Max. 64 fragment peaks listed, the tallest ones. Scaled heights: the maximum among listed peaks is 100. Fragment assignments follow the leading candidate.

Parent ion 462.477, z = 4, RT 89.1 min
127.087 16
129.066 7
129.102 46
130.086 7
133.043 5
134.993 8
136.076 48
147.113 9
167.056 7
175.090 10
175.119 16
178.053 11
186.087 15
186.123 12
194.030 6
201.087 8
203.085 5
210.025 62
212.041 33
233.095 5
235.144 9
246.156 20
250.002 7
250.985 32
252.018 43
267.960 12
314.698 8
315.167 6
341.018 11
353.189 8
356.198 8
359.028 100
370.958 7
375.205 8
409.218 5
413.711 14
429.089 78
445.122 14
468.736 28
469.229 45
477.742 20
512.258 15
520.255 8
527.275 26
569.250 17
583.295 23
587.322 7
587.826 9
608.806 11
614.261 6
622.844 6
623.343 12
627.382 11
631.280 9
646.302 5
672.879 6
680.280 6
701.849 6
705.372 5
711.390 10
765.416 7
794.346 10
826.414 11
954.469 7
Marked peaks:
175.119	y1
246.156	y2
512.258	y4
583.295	y5
711.390	y6
356.198	y6 2+
826.414	y7
413.711	y7 2+
954.469	y8
477.742	y8 2+
527.275	y9 2+
608.806	y10 2+
186.123	b2
315.167	b3
631.280	b6
794.346	b7
468.736	y8-H2O 2+
469.229	y8-NH3 2+
614.261	b6-NH3
136.076	Y immonium
Candidate: GKEMGQYVQDKAHEAR
Posterior probability: 99%
Modified residues: none
Elemental formula: C77H123N25O26S
Bonds covered: 11 of 15
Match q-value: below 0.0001
Order not shown by the fragments: G1-K2, M4-Q6, H13-E14

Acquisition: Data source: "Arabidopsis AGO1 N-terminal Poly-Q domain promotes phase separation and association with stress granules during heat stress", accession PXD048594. The sample analysed here came from Arabidopsis thaliana. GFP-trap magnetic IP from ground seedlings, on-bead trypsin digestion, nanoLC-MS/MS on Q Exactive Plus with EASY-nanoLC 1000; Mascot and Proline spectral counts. The proteins had been digested by trypsin. Run on Q Exactive Plus.